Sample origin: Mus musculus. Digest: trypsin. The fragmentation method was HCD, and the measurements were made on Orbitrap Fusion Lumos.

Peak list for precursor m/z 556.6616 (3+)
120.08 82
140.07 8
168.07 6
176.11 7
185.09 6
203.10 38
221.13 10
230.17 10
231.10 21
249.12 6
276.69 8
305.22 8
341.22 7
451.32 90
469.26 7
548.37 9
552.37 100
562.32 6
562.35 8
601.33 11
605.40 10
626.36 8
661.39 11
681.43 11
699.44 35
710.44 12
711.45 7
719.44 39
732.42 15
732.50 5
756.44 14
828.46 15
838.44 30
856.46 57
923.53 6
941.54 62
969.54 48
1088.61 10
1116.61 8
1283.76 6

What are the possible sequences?
- TETIRPASIFTK(+304.21) (almost certain)

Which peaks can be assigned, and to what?
120.08 [imm F] | 203.10 [a2] | 221.13 [internal-FT-28] | 231.10 [b2] | 249.12 [internal-FT] | 276.69 [y2^2+] | 305.22 [cleaved tag] | 341.22 [y3-18^2+] | 451.32 [y1] | 552.37 [y2] | 601.33 [b5] | 681.43 [y3-18] | 699.44 [y3] | 710.44 [y10-18^2+] | 719.44 [y10^2+] | 828.46 [a8] | 838.44 [b8-18] | 856.46 [b8] | 941.54 [a9] | 969.54 [b9] | 1088.61 [a10] | 1116.61 [b10]